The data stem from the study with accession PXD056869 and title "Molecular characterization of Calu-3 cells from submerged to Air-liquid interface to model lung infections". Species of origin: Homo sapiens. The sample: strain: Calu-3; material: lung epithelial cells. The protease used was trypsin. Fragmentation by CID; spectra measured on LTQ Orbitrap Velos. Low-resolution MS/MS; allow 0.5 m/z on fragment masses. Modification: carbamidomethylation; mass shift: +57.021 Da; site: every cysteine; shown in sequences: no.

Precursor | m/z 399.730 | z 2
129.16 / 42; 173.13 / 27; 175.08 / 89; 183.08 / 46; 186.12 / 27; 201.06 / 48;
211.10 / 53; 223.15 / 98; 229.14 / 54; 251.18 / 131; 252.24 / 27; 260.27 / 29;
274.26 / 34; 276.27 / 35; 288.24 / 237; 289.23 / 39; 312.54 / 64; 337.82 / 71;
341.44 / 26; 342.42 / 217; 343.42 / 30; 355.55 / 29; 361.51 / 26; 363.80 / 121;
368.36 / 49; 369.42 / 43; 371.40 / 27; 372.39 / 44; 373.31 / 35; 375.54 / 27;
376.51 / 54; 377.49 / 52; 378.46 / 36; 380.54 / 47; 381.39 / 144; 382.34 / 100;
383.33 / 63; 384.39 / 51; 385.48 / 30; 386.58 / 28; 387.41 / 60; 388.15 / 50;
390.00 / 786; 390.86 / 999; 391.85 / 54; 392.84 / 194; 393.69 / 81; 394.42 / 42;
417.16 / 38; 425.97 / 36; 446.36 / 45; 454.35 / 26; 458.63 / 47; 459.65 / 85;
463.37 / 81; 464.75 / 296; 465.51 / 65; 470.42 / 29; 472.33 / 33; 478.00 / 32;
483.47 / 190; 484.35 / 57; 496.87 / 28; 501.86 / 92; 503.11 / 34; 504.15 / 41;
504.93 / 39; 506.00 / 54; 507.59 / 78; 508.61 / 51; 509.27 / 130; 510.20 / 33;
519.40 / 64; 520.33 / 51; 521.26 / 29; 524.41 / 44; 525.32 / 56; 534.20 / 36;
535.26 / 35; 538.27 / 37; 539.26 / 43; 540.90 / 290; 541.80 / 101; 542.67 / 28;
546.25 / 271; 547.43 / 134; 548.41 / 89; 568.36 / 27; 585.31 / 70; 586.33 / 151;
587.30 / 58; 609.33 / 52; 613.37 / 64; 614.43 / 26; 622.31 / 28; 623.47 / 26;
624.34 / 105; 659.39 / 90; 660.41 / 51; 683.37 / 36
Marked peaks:
175.08 → y1
186.12 → b2
288.24 → y2
390.86 → precursor-H2O(2+)
613.37 → y5
614.43 → y5 isotope
624.34 → b6
Possible identities:
  ANPVEIR (0.30)
Observed mass: 797.445 Da